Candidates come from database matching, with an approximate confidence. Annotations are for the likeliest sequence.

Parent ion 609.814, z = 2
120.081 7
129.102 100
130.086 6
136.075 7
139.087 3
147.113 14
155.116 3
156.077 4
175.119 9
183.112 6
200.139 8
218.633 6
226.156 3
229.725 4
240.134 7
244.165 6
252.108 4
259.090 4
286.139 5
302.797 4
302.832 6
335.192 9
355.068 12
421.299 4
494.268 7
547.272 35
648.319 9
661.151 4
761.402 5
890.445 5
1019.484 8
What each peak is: 129.10 is y1-18; 547.27 is y5; 147.11 is y1; 335.19 is y3; 648.32 is y6; 200.14 is b2; 1019.48 is y9; 183.11 is b2-17; 130.09 is y1-17; 761.40 is y7; 890.45 is y8
Hits:
#1 AKEEITPDSTK [99%]
PTMs: none | Share of listed intensity explained: 66% | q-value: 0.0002 | Measured neutral mass: 1217.613 Da | Stretches of unproven order: A1-K2, P7-D8, S9-T10

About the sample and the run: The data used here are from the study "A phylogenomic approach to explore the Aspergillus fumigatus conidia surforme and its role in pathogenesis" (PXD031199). Sample conditions: material: conidial surface peptides (trypsin shaving); medium: potato dextrose agar. Proteins were proteolysed with trypsin. The peptides were measured on Q Exactive HF.